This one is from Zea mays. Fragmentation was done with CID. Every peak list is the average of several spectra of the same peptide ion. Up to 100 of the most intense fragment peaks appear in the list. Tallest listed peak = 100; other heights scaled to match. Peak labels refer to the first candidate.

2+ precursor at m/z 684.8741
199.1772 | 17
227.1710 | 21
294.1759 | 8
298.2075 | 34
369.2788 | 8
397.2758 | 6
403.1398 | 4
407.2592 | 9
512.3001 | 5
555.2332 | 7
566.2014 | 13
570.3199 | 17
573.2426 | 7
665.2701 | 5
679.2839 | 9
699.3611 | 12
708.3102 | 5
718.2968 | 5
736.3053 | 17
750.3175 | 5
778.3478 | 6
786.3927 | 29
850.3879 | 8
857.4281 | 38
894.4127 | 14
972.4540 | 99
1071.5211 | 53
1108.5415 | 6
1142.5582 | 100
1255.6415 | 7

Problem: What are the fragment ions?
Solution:
y2+ 294.18
y3+ 407.26
y4+ 570.32
y5+ 699.36
y6+ 786.39
y7+ 857.43
y8+ 972.45
y9+ 1071.52
y10+ 1142.56
y11+ 1255.64
b2+ 227.17
b3+ 298.21
b4+ 397.28
b5+ 512.30
a2+ 199.18
a4+ 369.28
DASE internal 403.14

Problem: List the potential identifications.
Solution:
* LIAVDASEYIFK - 0.99

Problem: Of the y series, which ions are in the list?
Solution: y2, y3, y4, y5, y6, y7, y8, y9, y10 and y11.

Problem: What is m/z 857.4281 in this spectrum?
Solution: It is y7+ at m/z 857.4281: the last 7 residues (ASEYIFK), charge 1+.

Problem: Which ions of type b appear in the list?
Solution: b2, b3, b4 and b5.

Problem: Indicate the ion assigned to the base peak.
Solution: Ion: y10+. m/z: 1142.5582. Corresponds to the last 10 residues (AVDASEYIFK), charge 1+.